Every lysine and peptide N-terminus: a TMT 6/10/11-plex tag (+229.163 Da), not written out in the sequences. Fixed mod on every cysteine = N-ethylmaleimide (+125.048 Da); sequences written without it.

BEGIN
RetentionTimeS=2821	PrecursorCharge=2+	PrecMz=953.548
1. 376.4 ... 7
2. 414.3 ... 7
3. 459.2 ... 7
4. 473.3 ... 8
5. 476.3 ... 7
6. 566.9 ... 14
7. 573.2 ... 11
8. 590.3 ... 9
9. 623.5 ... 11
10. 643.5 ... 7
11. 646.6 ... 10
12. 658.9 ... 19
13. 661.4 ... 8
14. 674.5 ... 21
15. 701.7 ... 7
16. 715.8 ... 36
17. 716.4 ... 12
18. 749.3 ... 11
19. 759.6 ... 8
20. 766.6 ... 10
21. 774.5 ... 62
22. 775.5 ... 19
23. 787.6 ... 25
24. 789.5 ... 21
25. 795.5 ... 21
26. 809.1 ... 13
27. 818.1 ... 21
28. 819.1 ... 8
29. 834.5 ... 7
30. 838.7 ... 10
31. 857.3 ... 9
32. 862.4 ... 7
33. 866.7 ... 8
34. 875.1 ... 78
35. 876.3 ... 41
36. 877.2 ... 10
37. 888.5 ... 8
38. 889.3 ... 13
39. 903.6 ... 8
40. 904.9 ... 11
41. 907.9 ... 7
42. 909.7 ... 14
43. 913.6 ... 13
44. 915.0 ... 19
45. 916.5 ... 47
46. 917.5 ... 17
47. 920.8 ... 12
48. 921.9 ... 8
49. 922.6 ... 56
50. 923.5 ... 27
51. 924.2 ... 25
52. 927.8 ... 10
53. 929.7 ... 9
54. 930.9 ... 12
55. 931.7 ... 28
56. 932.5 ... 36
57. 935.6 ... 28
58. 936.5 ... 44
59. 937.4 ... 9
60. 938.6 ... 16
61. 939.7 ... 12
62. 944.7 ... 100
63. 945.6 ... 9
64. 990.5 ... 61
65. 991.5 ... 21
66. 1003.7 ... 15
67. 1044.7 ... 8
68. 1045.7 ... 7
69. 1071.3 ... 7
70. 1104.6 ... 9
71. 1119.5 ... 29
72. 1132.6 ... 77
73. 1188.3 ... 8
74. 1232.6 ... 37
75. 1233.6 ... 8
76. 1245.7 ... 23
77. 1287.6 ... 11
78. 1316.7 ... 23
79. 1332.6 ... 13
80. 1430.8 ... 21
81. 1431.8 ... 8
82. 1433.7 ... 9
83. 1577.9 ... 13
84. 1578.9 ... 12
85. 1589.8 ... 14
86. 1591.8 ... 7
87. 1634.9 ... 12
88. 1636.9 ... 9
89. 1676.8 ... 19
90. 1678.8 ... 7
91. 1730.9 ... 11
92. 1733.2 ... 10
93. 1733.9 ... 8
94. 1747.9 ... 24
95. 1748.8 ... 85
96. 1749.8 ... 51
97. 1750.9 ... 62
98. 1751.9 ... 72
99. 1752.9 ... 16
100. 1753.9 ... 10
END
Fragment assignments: {"476.3": "y4+", "590.3": "y5+", "661.4": "y6+", "774.5": "y7+", "903.6": "y8+", "990.5": "y9+", "1119.5": "y10+", "1232.6": "y11+", "1589.8": "y12+", "795.5": "y12++", "674.5": "b2+", "787.6": "b3+", "916.5": "b4+", "1003.7": "b5+", "1132.6": "b6+", "1245.7": "b7+", "1316.7": "b8+", "1430.8": "b9+", "715.8": "b9++", "1577.9": "b10+", "1634.9": "b11+", "866.7": "b12++", "459.2": "y4-NH3+", "573.2": "y5-NH3+", "643.5": "y6-H2O+", "646.6": "a2+", "759.6": "a3+", "888.5": "a4+", "944.7": "precursor-H2O++", "775.5": "y7+ M+1", "917.5": "b4+ M+1", "991.5": "y9+ M+1", "1233.6": "y11+ M+1", "1431.8": "b9+ M+1", "1578.9": "b10+ M+1"}
Suggested sequence: SKLESELANFGPR, 0.99
Modifications: only the fixed ones
Theoretical neutral mass: 1905.0726 Da
Backbone bonds with an ion: 12 of 12
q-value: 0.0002
Organism: Mus musculus
Measured neutral mass: 1905.081 Da
Residues whose order the peaks leave open: none

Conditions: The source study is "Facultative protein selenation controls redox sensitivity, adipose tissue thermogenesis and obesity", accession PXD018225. The sample analysed here came from Mus musculus. The peptides come from proteins digested with trypsin. Mass spectrometer LTQ Orbitrap Velos, fragmentation CID. The fragment scans are low resolution (about ±0.5 m/z).